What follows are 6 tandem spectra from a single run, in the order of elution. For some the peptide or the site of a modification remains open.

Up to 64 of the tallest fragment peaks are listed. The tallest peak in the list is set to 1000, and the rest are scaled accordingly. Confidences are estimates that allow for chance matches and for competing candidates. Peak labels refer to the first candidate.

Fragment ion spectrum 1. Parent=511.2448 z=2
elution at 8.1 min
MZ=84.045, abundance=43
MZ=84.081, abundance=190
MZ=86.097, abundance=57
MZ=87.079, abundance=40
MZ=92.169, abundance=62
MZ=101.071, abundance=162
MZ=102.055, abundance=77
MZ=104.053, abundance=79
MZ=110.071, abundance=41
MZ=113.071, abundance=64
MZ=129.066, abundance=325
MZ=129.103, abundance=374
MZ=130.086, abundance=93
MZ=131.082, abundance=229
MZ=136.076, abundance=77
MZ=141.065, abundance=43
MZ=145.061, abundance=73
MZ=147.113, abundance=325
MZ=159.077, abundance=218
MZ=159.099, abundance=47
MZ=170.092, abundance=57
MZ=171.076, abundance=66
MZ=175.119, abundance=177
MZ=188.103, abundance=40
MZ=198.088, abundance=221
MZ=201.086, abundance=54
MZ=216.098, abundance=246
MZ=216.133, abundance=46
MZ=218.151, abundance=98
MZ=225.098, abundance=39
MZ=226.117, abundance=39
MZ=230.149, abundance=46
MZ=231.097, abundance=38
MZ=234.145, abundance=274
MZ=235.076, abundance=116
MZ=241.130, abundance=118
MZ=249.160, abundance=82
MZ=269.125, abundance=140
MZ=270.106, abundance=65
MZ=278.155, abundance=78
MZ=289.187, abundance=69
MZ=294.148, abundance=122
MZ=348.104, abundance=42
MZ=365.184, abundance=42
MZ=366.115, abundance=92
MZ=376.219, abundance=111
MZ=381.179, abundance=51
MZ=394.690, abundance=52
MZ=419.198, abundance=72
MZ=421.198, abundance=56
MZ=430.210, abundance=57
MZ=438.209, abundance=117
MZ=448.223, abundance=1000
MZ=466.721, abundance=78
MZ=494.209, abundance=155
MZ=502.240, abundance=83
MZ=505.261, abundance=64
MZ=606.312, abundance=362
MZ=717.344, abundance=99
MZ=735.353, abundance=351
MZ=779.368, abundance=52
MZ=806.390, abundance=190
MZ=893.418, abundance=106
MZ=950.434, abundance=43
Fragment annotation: 147.113 [y_1 +K] | 218.151 [y_2 +A] | 289.187 [y_3 +A] | 376.219 [y_4 +S] | 505.261 [y_5 +E] | 606.312 [y_6 +T] | 735.353 [y_7 +E] | 806.390 [y_8 +A] | 893.418 [y_9 +S] | 129.066 [b_2 +AG] | 216.098 [b_3 +S] | 129.103 [y_1-H2O] | 130.086 [y_1-NH3] | 717.344 [y_7-H2O] | 394.690 [y_8-H2O++] | 438.209 [y_9-H2O++] | 466.721 [y_10-H2O++] | 198.088 [b_3-H2O] | 269.125 [b_4-H2O] | 101.071 [a_2] | 188.103 [a_3] | 502.240 [precursor-H2O++] | 131.082 [internal SA-CO] | 141.065 [internal SA-H2O] | 145.061 [internal GS] | 159.077 [internal SA] | 201.086 [internal AE] | 231.097 [internal ET] | 84.045 [imm(E-H2O)] | 84.081 [imm(K-NH3)] | 102.055 [imm(E)]
Matches:
1. AGSAETESAAK - 99%
Backbone bonds with an ion: 9 of 10

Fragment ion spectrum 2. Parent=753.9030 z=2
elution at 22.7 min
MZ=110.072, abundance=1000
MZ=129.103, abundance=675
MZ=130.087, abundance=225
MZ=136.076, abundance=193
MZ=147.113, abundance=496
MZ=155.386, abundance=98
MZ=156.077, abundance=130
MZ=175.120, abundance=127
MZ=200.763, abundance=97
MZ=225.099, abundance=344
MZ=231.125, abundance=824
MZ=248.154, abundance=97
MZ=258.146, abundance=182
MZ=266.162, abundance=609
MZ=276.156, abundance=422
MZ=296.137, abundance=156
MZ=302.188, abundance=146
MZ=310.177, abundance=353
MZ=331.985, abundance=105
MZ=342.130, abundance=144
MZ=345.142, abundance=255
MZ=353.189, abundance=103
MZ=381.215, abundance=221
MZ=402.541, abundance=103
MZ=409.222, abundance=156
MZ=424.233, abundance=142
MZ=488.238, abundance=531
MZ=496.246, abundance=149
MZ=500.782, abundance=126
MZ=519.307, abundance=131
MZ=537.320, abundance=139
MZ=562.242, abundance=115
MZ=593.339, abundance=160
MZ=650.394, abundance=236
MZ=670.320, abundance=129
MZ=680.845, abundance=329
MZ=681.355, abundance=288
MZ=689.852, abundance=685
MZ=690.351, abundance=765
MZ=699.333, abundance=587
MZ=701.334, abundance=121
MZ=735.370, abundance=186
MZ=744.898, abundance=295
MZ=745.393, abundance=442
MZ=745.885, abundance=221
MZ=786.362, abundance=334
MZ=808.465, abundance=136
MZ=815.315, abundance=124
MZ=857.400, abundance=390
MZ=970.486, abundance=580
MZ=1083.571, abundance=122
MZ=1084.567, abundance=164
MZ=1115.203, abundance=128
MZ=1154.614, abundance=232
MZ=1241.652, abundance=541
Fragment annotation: 147.113 [y_1 +K] | 276.156 [y_2 +E] | 488.238 [y_4 +PD] | 699.333 [y_6 +PN] | 786.362 [y_7 +S] | 857.400 [y_8 +A] | 970.486 [y_9 +L] | 1083.571 [y_10 +I] | 1154.614 [y_11 +A] | 1241.652 [y_12 +S] | 689.852 [y_13++ +H] | 266.162 [b_2 +KH] | 353.189 [b_3 +S] | 424.233 [b_4 +A] | 537.320 [b_5 +I] | 650.394 [b_6 +L] | 808.465 [b_8 +AS] | 680.845 [b_13++] | 129.103 [y_1-H2O] | 130.087 [y_1-NH3] | 258.146 [y_2-H2O] | 248.154 [b_2-H2O] | 519.307 [b_5-H2O] | 744.898 [precursor-H2O++] | 745.393 [precursor-NH3++] | 225.099 [internal HS] | 296.137 [internal HSA] | 342.130 [internal PDE] | 409.222 [internal HSAI] | 110.072 [imm(H)] | 690.351 [y_13++ 13C] | 1084.567 [y_10 13C]
Matches:
1. KHSAILASPNPDEK - 99%
Backbone bonds with an ion: 11 of 13

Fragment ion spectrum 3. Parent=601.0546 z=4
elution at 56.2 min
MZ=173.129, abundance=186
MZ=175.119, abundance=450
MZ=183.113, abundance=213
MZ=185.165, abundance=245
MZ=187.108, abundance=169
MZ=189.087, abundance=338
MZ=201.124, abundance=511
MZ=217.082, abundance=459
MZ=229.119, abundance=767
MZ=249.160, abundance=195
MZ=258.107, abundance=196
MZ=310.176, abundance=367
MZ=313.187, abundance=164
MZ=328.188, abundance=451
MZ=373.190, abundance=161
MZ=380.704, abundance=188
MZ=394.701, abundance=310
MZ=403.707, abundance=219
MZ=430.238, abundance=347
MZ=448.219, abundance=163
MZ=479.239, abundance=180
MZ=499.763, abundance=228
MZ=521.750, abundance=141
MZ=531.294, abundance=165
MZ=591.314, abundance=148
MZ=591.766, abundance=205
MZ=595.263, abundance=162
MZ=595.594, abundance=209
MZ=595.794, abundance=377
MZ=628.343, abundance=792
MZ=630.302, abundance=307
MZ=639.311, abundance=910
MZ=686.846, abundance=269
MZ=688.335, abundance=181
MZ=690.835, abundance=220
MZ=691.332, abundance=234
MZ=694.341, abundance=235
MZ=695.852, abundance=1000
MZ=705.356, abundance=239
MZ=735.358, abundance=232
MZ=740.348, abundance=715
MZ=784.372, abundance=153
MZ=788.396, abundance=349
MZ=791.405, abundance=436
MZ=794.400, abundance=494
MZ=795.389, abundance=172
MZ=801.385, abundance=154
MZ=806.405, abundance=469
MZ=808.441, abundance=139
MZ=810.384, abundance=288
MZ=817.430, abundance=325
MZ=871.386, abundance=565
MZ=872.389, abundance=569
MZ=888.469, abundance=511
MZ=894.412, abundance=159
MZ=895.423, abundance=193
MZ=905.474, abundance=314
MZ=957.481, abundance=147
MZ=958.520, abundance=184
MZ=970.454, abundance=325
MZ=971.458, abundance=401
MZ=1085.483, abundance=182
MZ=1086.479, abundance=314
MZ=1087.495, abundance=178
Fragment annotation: 175.119 [y_1 +R] | 591.314 [b_5] | 705.356 [b_6 +N] | 806.405 [b_7 +T] | 403.707 [b_7++] | 905.474 [b_8 +V] | 740.348 [y_14-NH3++] | 688.335 [b_6-NH3] | 788.396 [b_7-H2O] | 394.701 [b_7-H2O++]
Matches:
1. KDLYANTVLSGGTTMYPDIADR - 90%
Backbone bonds with an ion: 5 of 21

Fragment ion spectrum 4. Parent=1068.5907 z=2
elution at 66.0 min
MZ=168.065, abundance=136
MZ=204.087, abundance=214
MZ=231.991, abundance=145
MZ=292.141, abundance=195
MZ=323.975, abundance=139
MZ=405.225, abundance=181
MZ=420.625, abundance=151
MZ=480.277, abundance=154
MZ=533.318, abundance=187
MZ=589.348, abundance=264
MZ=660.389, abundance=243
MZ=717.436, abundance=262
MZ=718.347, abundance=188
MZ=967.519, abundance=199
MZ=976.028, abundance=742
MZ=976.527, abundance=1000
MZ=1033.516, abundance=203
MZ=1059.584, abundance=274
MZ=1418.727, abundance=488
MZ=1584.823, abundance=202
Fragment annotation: 292.141 [b_3 +HGP] | 405.225 [b_4 +L] | 589.348 [b_6 +AL] | 1059.584 [b_10]
Matches:
1. HGPLALVDKQM(ox)PVIMVIMK - 20%
2. HGPLALVDKQMPVIM(ox)VIMK - 20%
3. HGPLALVDKQMPVIMVIM(ox)K - 20%
4. ALPGHLKPFETLLSQNQGGK via the M+1 peak - 15%
5. another sequence or form - 25%

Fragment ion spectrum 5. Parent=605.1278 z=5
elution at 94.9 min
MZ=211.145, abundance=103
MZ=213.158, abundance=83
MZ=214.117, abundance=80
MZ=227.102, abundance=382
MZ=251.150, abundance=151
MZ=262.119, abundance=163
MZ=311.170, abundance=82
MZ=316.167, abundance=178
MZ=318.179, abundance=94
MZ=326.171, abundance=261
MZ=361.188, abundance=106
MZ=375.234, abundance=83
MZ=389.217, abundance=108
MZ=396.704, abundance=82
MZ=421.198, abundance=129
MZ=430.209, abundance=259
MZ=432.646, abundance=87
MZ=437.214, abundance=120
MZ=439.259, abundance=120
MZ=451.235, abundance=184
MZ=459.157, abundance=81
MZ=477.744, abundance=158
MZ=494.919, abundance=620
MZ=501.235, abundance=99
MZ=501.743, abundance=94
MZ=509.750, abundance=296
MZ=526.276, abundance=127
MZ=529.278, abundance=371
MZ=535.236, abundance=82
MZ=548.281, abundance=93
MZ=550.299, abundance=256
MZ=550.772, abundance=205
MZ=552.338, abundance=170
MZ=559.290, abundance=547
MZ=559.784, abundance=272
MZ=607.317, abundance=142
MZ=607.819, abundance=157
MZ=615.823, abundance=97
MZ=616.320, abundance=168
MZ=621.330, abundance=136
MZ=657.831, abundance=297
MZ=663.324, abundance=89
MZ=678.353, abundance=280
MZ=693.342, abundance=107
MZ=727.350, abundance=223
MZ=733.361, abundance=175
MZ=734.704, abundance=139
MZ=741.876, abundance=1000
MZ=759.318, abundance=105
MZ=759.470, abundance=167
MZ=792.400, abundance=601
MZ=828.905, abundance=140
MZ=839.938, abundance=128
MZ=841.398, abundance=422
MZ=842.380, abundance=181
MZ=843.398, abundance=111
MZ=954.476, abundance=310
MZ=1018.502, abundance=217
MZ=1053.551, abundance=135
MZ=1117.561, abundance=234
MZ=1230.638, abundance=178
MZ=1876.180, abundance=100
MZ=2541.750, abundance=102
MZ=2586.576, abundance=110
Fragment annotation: 318.179 [y_3 +GNK] | 389.217 [y_4 +A] | 526.276 [y_5 +H] | 727.350 [y_8 +GGS] | 841.398 [y_9 +N] | 421.198 [y_9++] | 954.476 [y_10 +I] | 477.744 [y_10++] | 1053.551 [y_11 +V] | 657.831 [y_13++ +FN] | 693.342 [y_14++ +A] | 741.876 [y_15++ +P] | 494.919 [y_15+++] | 839.938 [y_17++ +PV] | 251.150 [b_2 +HI] | 437.214 [b_4 +AD] | 550.299 [b_5 +L] | 621.330 [b_6 +A] | 311.170 [b_6++] | 678.353 [b_7 +G] | 792.400 [b_8 +N] | 396.704 [b_8++] | 1018.502 [b_10 +PE] | 509.750 [b_10++] | 1117.561 [b_11 +V] | 559.290 [b_11++] | 1230.638 [b_12 +I] | 615.823 [b_12++] | 733.361 [y_15-NH3++] | 501.235 [b_10-NH3++] | 550.772 [b_11-NH3++] | 607.317 [b_12-NH3++] | 211.145 [internal LP] | 213.158 [internal VI] | 214.117 [internal NV] | 227.102 [internal PE] | 262.119 [internal FN] | 316.167 [internal PAF] | 326.171 [internal PEV] | 361.188 [internal FNV] | 430.209 [internal PAFN] | 529.278 [internal PAFNV] | 552.338 [internal PEVIL] | 607.819 [b_12-NH3++ 13C]
Matches:
1. HIADLAGNPEVILPVPAFNVINGGSHAGNK - 99%
Backbone bonds with an ion: 20 of 29

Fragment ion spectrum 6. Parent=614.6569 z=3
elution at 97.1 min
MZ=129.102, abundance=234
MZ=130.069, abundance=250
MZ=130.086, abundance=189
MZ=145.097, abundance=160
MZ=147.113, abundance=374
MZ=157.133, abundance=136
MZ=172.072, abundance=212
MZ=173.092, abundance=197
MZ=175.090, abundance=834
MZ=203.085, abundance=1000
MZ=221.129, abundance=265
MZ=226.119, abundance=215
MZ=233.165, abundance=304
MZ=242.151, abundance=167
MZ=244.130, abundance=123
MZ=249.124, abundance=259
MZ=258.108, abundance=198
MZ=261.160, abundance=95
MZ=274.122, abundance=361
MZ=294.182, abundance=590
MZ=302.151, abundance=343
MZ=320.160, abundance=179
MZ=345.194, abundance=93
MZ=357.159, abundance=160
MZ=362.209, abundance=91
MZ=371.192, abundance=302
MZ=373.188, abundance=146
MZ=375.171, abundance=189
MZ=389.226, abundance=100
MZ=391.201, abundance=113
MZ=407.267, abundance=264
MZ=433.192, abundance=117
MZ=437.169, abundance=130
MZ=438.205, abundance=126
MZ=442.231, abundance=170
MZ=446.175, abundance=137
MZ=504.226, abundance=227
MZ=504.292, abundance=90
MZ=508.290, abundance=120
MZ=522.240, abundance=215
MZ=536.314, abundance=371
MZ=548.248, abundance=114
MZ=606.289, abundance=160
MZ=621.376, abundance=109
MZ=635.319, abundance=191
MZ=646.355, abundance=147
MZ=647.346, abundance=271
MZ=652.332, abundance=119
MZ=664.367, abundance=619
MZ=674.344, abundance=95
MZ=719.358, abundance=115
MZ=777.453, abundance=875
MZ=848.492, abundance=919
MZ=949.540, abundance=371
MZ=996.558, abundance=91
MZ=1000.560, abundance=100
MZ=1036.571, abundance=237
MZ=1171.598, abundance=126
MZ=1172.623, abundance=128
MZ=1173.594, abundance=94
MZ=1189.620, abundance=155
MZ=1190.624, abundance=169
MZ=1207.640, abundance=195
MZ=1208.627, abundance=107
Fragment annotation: 147.113 [y_1 +K] | 294.182 [y_2 +F] | 407.267 [y_3 +L] | 536.314 [y_4 +E] | 664.367 [y_5 +Q] | 777.453 [y_6 +I] | 389.226 [y_6++] | 848.492 [y_7 +A] | 949.540 [y_8 +T] | 1036.571 [y_9 +S] | 1207.640 [y_11 +GN] | 203.085 [b_2 +MA] | 274.122 [b_3 +A] | 375.171 [b_4 +T] | 522.240 [b_5 +F] | 635.319 [b_6 +I] | 129.102 [y_1-H2O] | 130.086 [y_1-NH3] | 646.355 [y_5-H2O] | 647.346 [y_5-NH3] | 1189.620 [y_11-H2O] | 357.159 [b_4-H2O] | 504.226 [b_5-H2O] | 674.344 [b_7-H2O] | 175.090 [a_2] | 145.097 [internal AT-CO] | 172.072 [internal GN] | 173.092 [internal AT] | 221.129 [internal TF-CO] | 226.119 [internal AAT-H2O] | 233.165 [internal FI-CO] | 242.151 [internal IQ] | 244.130 [internal AAT] | 249.124 [internal TF] | 258.108 [internal QE] | 261.160 [internal FI] | 302.151 [internal ATF-H2O] | 320.160 [internal ATF] | 362.209 [internal TFI] | 371.192 [internal IQE] | 391.201 [internal AATF] | 442.231 [internal AIQE] | 1190.624 [y_11-H2O 13C]
Matches:
1. MAATFIGNSTAIQELFK - 99%
Backbone bonds with an ion: 14 of 16

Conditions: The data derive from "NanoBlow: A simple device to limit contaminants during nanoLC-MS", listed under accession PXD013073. The sample derives from Mus musculus. Recorded for this sample: material: brain tryptic digest; dose: 100 ng peptide injected. Protein digestion was performed with trypsin. The spectra come from Q Exactive, and fragmentation was by HCD.